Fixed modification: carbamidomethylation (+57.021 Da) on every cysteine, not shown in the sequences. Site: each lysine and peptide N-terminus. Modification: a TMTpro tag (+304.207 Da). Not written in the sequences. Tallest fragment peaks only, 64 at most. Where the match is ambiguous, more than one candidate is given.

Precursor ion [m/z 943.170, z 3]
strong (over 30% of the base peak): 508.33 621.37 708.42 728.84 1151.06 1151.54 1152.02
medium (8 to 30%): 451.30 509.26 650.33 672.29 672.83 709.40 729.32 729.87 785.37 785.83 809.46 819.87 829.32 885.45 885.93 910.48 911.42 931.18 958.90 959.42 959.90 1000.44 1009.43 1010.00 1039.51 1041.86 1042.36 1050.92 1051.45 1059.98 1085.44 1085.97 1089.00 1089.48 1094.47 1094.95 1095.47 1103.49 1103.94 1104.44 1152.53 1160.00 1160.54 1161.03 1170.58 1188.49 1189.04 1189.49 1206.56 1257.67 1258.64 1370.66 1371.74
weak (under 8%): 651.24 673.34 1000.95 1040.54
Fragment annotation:
451.30  y1
508.33  y2
621.37  y3
708.42  y4
809.46  y5
910.48  y6
1039.51  y7
1170.58  y8
1257.67  y9
1370.66  y10
1188.49  y19^2+
729.32  b10^2+
785.83  b11^2+
829.32  b12^2+
959.42  b14^2+
1010.00  b15^2+
1103.94  b17^2+
1160.54  b18^2+
885.93  b13-18^2+
1000.95  b15-18^2+
1051.45  b16-18^2+
1094.95  b17-18^2+
1151.54  b18-18^2+
509.26  y2 M+1
709.40  y4 M+1
911.42  y6 M+1
1040.54  y7 M+1
1258.64  y9 M+1
1371.74  y10 M+1
Match: M[+15.9949]VNGQEELHVISMETTSIGK (secure, 99%)
Chemical formula: C108[13C]14H205N27[15N]4O40S2
Bond coverage: 11 of 19
Protein match: Protein-glutamine gamma-glutamyltransferase 4 (TGM4, Q3I1W9)

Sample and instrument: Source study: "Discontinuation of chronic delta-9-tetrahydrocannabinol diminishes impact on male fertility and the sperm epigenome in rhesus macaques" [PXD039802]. The sample comes from Macaca mulatta. Experimental condition: run type: fraction series; material: seminal fluid; mixed conditions: pre-THC, moderate THC, heavy THC and post-discontinuation samples plus pooled reference. Cleaved with trypsin. Which instrument? Orbitrap Fusion. Fragment m/z values are accurate only to about 0.5.